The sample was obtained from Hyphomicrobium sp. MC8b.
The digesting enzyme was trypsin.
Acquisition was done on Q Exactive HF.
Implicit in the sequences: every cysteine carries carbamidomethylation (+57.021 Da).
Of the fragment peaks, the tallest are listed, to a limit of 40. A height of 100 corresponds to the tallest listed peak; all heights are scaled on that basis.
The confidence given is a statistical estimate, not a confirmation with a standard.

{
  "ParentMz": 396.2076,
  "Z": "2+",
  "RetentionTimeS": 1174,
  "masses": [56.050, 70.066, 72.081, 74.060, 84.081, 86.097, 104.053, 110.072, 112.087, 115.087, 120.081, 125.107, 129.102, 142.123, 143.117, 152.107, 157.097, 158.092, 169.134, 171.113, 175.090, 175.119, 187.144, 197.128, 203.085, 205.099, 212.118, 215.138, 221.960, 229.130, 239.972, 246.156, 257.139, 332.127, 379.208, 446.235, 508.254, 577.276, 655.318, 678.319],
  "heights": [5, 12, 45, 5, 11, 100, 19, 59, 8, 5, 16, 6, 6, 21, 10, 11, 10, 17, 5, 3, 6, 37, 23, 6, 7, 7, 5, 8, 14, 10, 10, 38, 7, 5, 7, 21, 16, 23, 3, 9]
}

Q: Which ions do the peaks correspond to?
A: y1 = 175.119, y2 = 246.156, y4 = 446.235, y5 = 577.276, y6 = 678.319, b2 = 215.138, y1-NH3 = 158.092, y2-NH3 = 229.130, b2-H2O = 197.128, a2 = 187.144, internal-MA-CO = 175.090, internal-MA = 203.085, internal-MAE = 332.127, imm. T = 74.060, imm. L/I = 86.097, imm. M = 104.053, imm. R-NH3 = 112.087

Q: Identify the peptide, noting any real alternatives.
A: LTMAEAR
Estimated probability: 0.99

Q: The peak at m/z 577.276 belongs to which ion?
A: Identity of m/z 577.276: y5 - the last 5 residues (MAEAR), charge 1+.

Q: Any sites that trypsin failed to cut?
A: No missed sites.

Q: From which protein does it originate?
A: Glutamyl-tRNA(Gln) amidotransferase subunit A (gatA, A0A1I7N152, Hyphomicrobium facile), residues 7 to 13 (other genes whose proteins hold it: 1).